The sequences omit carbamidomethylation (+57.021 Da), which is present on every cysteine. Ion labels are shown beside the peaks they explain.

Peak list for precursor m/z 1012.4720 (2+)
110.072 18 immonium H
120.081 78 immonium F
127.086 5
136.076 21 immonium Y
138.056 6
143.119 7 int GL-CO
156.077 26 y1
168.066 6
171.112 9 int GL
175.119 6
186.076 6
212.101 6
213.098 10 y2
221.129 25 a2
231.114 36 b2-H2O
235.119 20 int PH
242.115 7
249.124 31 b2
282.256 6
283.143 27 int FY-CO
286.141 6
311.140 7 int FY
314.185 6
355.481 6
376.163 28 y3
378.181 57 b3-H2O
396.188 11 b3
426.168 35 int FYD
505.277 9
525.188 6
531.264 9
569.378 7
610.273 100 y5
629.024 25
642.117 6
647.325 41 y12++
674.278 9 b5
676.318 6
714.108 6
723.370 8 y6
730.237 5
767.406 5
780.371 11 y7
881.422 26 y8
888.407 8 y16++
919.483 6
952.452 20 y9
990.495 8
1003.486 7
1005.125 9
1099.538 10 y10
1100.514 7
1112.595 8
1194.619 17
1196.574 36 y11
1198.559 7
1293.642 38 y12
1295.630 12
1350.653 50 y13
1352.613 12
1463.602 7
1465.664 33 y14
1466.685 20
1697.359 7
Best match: FTFYDGPPFATGLPHYGH [near certain]
PTMs: none
Molecular formula: C99H126N22O25
Mass error: +1.5 ppm
Protein match: Isoleucine--tRNA ligase, cytoplasmic (IARS1, P41252)
Organism: Homo sapiens

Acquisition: Species sampled: Homo sapiens. Recorded for this sample: material: formalin-fixed paraffin-embedded tumor tissue; clinical group: diffuse large B-cell lymphoma; mixed: patient tumor and super-SILAC cell line standard; extract: tryptic peptides, strong anion exchange fractionation. Fragmentation type: HCD.